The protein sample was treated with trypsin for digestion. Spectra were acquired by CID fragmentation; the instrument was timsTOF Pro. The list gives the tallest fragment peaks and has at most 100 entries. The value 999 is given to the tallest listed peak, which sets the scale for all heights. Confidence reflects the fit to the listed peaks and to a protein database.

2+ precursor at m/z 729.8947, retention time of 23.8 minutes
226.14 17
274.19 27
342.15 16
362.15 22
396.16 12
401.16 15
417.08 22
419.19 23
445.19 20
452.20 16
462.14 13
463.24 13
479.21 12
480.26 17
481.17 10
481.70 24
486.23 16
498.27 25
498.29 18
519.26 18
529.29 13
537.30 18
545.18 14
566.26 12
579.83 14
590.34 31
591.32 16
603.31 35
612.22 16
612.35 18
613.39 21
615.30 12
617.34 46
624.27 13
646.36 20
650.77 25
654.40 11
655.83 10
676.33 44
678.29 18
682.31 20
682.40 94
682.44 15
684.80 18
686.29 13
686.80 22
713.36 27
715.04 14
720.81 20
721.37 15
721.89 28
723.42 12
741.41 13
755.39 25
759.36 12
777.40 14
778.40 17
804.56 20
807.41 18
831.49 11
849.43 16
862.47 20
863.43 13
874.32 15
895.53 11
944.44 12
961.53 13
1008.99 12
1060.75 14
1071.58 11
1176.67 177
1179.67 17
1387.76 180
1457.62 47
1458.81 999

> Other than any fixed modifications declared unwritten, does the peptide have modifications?
None to report.

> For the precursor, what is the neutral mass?
1457.775 Da [(m/z − 1.00728) × 2].

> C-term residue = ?
That is arginine (R).

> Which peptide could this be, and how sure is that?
{"APGGPPSNVAISHVR": "near certain"}

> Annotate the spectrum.
274.19 is y2, 480.26 is y4-H2O, 498.27 is y4, 579.83 is y11-H2O^2, 617.34 is y12^2, 682.40 is y6, 721.37 is parent-NH3^2, 777.40 is b9, 895.53 is y8, 961.53 is b11, 1176.67 is y11, 1387.76 is y14, 1458.81 is parent

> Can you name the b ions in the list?
b9 and b11.

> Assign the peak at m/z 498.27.
m/z 498.27 is due to y4, that is, the last 4 residues (SHVR), charge 1+.

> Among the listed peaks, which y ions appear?
y2, y4, y6, y8, y11, y12 and y14.